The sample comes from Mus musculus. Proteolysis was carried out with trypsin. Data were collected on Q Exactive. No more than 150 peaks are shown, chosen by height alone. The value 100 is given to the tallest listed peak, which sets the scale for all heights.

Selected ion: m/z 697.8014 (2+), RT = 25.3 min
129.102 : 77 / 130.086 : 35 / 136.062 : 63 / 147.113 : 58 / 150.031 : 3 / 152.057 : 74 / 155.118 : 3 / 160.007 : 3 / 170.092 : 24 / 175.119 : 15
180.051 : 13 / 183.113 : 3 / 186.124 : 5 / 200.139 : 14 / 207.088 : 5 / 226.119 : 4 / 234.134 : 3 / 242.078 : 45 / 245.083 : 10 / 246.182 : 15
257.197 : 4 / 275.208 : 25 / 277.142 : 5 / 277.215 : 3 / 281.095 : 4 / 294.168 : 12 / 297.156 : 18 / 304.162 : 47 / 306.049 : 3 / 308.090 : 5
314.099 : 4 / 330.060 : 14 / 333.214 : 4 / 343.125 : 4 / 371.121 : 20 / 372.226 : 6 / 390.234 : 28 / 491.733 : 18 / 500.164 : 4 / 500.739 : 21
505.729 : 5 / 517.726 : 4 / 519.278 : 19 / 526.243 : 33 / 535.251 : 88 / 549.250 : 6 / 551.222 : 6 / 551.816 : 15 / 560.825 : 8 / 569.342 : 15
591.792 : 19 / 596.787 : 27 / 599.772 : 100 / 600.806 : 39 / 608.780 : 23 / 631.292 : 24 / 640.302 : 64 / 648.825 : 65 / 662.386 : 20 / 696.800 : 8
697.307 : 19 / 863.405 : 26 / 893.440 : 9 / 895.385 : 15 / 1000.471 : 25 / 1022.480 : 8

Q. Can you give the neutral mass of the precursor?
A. 1393.588 Da. Working: subtract the proton mass 1.00728 from the m/z, then multiply by 2.

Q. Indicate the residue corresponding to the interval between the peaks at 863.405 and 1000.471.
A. The difference is 137.066, which corresponds to histidine (H), residue mass 137.059.

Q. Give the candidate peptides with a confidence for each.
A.
* NLS[Phospho]HTQDEGSVK, 99%

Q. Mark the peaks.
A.
ion	m/z
y1-H2O	129.102
y1-NH3	130.086
y1	147.113
a2	200.139
y2	246.182
b3-H3PO4	297.156
y3	333.214
y4-H2O	372.226
y4	390.234
y9-H2O^2+	491.733
y9^2+	500.739
y5	519.278
y10-H3PO4^2+	535.251
y11-H3PO4^2+	591.792
y8	863.405
y9	1000.471

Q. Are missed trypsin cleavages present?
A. No missed cleavages.

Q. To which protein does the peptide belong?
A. Uveal autoantigen with coiled-coil domains and ankyrin repeats (Uaca, Q8CGB3), residues 278 to 289.

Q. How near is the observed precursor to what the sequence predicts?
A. The error is +0.5 ppm, given a calculated m/z of 697.8010.